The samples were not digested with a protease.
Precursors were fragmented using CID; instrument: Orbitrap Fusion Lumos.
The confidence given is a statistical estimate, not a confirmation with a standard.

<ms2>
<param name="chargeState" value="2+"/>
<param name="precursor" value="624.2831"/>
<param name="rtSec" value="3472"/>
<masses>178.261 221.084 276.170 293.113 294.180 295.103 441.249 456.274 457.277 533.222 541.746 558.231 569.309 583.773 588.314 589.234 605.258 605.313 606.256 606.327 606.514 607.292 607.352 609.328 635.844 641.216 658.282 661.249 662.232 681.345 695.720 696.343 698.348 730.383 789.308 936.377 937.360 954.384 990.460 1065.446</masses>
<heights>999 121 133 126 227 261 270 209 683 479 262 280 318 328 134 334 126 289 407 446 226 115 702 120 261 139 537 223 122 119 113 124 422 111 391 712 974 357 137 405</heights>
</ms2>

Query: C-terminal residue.
Phenylalanine, symbol F.

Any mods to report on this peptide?
Negative.

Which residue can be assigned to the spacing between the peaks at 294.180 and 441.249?
Between the peaks lies a gap of 147.069, matching phenylalanine (F), for which the residue mass is 147.068.

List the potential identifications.
QEYEEQFKF, probability 99%

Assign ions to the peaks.
276.170 is y2-18; 293.113 is int(EY); 294.180 is y2; 441.249 is y3; 533.222 is b8-17^2; 541.746 is b8^2; 569.309 is y4; 661.249 is b5-18; 662.232 is b5-17; 698.348 is y5; 789.308 is b6-18; 936.377 is b7-18; 937.360 is b7-17; 954.384 is b7; 990.460 is y7; 1065.446 is b8-17

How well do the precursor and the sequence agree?
Theoretical m/z = 624.2826, thus error = +0.8 ppm.